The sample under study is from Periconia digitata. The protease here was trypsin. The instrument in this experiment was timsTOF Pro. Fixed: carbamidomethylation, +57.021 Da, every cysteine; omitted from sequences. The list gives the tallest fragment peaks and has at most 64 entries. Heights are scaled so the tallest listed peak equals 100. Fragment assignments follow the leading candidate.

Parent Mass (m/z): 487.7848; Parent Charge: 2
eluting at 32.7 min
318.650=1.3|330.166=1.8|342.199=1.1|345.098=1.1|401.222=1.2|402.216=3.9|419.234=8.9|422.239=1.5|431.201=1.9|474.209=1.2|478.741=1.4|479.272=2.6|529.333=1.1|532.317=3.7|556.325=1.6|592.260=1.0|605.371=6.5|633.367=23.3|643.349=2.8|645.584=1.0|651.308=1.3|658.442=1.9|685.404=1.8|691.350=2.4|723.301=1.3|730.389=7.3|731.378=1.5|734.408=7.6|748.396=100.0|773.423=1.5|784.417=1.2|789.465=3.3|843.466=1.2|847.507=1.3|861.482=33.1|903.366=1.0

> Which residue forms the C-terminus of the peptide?
It is arginine (R).

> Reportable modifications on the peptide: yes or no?
No, nothing to report.

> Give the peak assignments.
419.234  y3
532.317  y4
633.367  y5
748.396  y6
861.482  y7
342.199  b3
556.325  b5
402.216  y3-17
730.389  y6-18
731.378  y6-17
843.466  y7-18
422.239  y7-18(2+)
479.272  precursor-17(2+)

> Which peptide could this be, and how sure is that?
LLDTLPFR
How sure: confident

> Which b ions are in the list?
b3 and b5.

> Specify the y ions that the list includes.
y3, y4, y5, y6 and y7.

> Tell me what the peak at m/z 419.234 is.
Identity of m/z 419.234: y3 - the last 3 residues (PFR), charge 1+.